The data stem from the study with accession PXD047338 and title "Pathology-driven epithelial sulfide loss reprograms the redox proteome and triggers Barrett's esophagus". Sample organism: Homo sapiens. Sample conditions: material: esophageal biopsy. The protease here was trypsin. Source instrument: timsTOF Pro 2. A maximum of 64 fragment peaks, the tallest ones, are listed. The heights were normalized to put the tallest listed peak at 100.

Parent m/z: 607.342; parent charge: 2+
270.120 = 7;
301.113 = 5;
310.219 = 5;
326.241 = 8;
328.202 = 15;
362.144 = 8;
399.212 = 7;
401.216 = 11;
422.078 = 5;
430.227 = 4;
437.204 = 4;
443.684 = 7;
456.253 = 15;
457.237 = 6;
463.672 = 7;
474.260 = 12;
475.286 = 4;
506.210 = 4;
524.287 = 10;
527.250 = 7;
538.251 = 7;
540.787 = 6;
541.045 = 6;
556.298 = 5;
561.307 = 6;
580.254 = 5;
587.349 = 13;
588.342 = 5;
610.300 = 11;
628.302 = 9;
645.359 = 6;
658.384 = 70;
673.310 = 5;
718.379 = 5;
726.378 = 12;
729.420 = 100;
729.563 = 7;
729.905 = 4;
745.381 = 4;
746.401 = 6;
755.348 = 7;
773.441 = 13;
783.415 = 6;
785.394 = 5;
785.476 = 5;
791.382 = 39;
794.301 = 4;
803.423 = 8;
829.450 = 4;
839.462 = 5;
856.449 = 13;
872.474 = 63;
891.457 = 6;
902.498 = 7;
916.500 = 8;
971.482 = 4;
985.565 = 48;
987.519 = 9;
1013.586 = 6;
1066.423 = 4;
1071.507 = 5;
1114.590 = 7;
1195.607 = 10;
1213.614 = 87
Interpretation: VELE(me)AALQQAK (90%)
Formula: C53H92N14O18
Matched intensity: 42%
Backbone bonds with an ion: 7 of 10
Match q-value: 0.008
Protein match: Keratin, type II cytoskeletal 4 (KRT4, P19013)
Position in protein: 402-412
Organism: Homo sapiens
Observed mass: 1212.669 Da
Fragment assignments:
270.120 = 7 <?>;
301.113 = 5 <?>;
310.219 = 5 <?>;
326.241 = 8 <?>;
328.202 = 15 <?>;
362.144 = 8 <?>;
399.212 = 7 <?>;
401.216 = 11 <?>;
422.078 = 5 <?>;
430.227 = 4 <?>;
437.204 = 4 <?>;
443.684 = 7 <?>;
456.253 = 15 <y4-H2O>;
457.237 = 6 <y4-NH3>;
463.672 = 7 <?>;
474.260 = 12 <y4>;
475.286 = 4 <?>;
506.210 = 4 <?>;
524.287 = 10 <?>;
527.250 = 7 <?>;
538.251 = 7 <?>;
540.787 = 6 <?>;
541.045 = 6 <?>;
556.298 = 5 <b5>;
561.307 = 6 <?>;
580.254 = 5 <?>;
587.349 = 13 <y5>;
588.342 = 5 <?>;
610.300 = 11 <?>;
628.302 = 9 <?>;
645.359 = 6 <?>;
658.384 = 70 <y6>;
673.310 = 5 <?>;
718.379 = 5 <?>;
726.378 = 12 <?>;
729.420 = 100 <y7>;
729.563 = 7 <?>;
729.905 = 4 <?>;
745.381 = 4 <?>;
746.401 = 6 <?>;
755.348 = 7 <?>;
773.441 = 13 <?>;
783.415 = 6 <?>;
785.394 = 5 <?>;
785.476 = 5 <?>;
791.382 = 39 <?>;
794.301 = 4 <?>;
803.423 = 8 <?>;
829.450 = 4 <?>;
839.462 = 5 <?>;
856.449 = 13 <?>;
872.474 = 63 <y8>;
891.457 = 6 <?>;
902.498 = 7 <?>;
916.500 = 8 <?>;
971.482 = 4 <?>;
985.565 = 48 <y9>;
987.519 = 9 <?>;
1013.586 = 6 <?>;
1066.423 = 4 <?>;
1071.507 = 5 <?>;
1114.590 = 7 <y10>;
1195.607 = 10 <?>;
1213.614 = 87 <?>